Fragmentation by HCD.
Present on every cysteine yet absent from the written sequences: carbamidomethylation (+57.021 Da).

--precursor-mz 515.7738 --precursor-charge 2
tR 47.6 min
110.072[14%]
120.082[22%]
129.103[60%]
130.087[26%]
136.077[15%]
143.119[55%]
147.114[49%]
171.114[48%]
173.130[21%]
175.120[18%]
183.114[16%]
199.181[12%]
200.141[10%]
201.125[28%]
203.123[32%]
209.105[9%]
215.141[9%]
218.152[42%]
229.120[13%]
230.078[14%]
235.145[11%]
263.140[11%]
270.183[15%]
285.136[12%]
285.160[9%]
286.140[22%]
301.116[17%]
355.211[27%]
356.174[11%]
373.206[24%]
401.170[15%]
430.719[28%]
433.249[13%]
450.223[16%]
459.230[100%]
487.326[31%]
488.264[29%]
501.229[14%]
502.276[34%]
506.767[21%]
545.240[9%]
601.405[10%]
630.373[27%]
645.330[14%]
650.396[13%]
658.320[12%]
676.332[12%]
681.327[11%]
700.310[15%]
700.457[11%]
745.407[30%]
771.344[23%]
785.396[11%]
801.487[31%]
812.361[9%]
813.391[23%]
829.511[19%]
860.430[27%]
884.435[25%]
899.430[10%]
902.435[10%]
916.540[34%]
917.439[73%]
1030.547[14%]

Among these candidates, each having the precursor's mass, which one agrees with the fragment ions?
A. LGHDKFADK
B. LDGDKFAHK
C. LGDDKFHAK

C, i.e. LGDDKFHAK.

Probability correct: 99%
Matched peaks: 110.072 immonium H, 120.082 immonium F, 129.103 y1-H2O, 130.087 y1-NH3, 143.119 a2, 147.114 y1, 171.114 b2, 200.141 y2-H2O, 201.125 y2-NH3, 209.105 internal HA, 218.152 y2, 285.136 internal FH, 286.140 b3, 355.211 y3, 356.174 internal FHA, 373.206 y6++, 401.170 b4, 430.719 y7++, 450.223 y8-H2O++, 459.230 y8++, 502.276 y4, 506.767 parent-H2O++, 630.373 y5, 658.320 b6-H2O, 676.332 b6, 745.407 y6, 785.396 a7, 813.391 b7, 860.430 y7, 884.435 b8, 899.430 y8-H2O